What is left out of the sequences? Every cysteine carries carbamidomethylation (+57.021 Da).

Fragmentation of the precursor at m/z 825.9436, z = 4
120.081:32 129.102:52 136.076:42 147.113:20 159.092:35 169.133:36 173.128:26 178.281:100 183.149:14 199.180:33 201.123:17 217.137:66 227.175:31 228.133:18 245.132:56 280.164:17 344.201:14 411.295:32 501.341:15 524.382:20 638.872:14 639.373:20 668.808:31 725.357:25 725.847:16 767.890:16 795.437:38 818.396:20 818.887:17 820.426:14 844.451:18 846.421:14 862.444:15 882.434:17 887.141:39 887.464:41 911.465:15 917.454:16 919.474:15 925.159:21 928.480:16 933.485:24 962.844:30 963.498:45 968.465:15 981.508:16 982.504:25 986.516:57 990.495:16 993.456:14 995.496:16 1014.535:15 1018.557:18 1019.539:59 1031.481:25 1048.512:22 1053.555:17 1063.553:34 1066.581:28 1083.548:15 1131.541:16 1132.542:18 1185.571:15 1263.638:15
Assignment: IMVANIEEVLQRGEALSALDSKANNLSSLSK (weak, 60%)
Measured neutral mass: 3299.745 Da
Assigned peaks: 129.102 (y1-H2O), 147.113 (y1), 217.137 (a2), 245.132 (b2), 344.201 (b3), 844.451 (y8-H2O), 882.434 (b8-H2O), 887.141 (y25^3), 933.485 (y9), 962.844 (y27^3), 981.508 (b9-H2O), 982.504 (b9-NH3), 986.516 (y28^3), 1019.539 (b19^2), 1263.638 (y12)

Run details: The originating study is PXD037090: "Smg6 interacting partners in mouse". Sample organism: Mus musculus. The protease used was trypsin. Instrument: LTQ Orbitrap Elite, HCD.